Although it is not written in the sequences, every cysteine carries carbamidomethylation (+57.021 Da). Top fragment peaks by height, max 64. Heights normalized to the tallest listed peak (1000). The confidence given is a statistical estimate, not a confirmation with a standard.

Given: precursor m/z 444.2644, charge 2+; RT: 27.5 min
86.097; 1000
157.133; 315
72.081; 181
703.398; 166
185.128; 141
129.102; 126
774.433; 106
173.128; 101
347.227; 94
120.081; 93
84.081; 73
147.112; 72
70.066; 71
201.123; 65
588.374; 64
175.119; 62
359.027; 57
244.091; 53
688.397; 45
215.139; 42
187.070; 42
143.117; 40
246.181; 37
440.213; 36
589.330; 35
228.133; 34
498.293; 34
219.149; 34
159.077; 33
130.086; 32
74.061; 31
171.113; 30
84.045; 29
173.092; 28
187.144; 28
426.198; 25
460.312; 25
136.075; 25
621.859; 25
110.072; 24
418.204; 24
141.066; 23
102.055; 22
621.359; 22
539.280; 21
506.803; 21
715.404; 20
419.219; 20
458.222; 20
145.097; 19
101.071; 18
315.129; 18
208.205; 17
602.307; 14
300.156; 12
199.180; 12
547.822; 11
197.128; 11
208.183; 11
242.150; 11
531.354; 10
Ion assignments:
mz,ion
147.112,y1 +K
246.181,y2 +V
347.227,y3 +T
460.312,y4 +I
531.354,y5 +A
588.374,y6 +G
703.398,y7 +D
774.433,y8 +A
185.128,b2 +LA
300.156,b3 +D
129.102,y1-H2O
130.086,y1-NH3
157.133,a2
159.077,int(AD-CO)
173.128,int(TV-CO)
187.070,int(AD)
187.144,int(IT-CO)
197.128,int(IT-H2O)
201.123,int(TV)
215.139,int(IT)
242.150,int(GAI)
244.091,int(ADG)
315.129,int(ADGA)
72.081,immonium V
74.061,immonium T
84.081,immonium K-NH3
86.097,immonium L/I
Potential peptides: {"LADGAITVK": "99%"}
PTMs: none
Formula: C39H70N10O13
Calculated mass: 886.5124 Da
Bond coverage: 8 of 8
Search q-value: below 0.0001
Observed mass: 886.514 Da
Stretches of unproven order: none

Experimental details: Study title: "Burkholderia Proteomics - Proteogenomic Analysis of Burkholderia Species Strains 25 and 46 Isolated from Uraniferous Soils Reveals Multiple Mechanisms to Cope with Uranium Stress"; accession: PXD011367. Taxonomy: Burkholderia sp. H5.7(2011). The peptides come from proteins digested with trypsin. The instrument in this experiment was Q Exactive.